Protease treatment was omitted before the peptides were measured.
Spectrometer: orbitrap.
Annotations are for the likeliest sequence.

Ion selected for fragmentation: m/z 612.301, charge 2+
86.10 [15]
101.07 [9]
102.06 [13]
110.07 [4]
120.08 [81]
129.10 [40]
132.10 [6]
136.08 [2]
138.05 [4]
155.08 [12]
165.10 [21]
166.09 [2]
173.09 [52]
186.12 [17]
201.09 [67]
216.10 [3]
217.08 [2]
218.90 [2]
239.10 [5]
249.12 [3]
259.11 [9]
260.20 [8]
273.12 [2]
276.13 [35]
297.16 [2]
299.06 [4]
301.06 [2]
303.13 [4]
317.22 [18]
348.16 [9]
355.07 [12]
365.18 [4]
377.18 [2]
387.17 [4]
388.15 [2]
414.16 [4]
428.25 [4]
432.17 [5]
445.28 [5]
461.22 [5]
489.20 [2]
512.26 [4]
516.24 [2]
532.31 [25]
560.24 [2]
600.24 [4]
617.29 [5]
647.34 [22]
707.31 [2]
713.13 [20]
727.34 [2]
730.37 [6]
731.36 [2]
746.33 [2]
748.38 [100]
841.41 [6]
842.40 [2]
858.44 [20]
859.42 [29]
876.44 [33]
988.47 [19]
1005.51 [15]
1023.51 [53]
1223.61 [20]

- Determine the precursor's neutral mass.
  Taking the proton mass 1.00728 off the m/z and then multiplying by 2 gives 1222.587 Da.

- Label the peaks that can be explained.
  132.10,y1 +I
260.20,y2 +K
317.22,y3 +G
445.28,y4 +Q
532.31,y5 +S
647.34,y6 +D
748.38,y7 +T
876.44,y8 +Q
1023.51,y9 +F
512.26,y9^2+
201.09,b2 +AE
348.16,b3 +F
428.25,y4-NH3
730.37,y7-H2O
731.36,y7-NH3
858.44,y8-H2O
859.42,y8-NH3
1005.51,y9-H2O
560.24,b5-NH3
173.09,a2
186.12,internal-GK
216.10,internal-SQ
217.08,internal-TD
273.12,internal-SQG
276.13,internal-FQ
377.18,internal-FQT
388.15,internal-DSQG
432.17,internal-QTDS
86.10,imm(L/I)
101.07,imm(Q)
102.06,imm(E)
120.08,imm(F)

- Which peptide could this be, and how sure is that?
  - AEFQTDSQGKI [firm]